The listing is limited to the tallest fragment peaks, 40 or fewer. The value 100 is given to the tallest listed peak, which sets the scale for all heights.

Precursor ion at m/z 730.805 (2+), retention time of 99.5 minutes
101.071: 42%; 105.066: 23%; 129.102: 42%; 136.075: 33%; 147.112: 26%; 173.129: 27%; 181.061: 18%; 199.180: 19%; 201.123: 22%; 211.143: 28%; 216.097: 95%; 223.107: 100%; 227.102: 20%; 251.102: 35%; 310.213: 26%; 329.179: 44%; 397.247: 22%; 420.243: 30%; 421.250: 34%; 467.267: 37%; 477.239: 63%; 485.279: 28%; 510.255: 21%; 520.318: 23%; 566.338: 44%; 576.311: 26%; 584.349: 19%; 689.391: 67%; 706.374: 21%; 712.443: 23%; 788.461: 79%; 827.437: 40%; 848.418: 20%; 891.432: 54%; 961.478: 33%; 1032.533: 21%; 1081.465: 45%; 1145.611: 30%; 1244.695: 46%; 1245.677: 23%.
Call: SYEPEC(+45.99)PVAYEK [0.90]
Mods: methylthio (MMTS) blocking on C6 | Matched intensity: 22% | Bond coverage: 5 of 11 | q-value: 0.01 | Observed mass: 1459.595 Da | Order not shown by the fragments: S1-Y2, P4-C6, P7-V8, A9-E11
Identified fragments:
147.112,y1
510.255,y4
706.374,y6
1081.465,y9
251.102,b2
129.102,y1-18
223.107,a2
136.075,immonium Y

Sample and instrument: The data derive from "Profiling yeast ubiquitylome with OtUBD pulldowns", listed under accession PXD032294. This one is from Saccharomyces cerevisiae. Conditions of this sample: material: whole cell lysate, affinity pulldown eluate; medium: YPD; time: mid-exponential phase. The peptides result from digestion with trypsin. Measured on Q Exactive.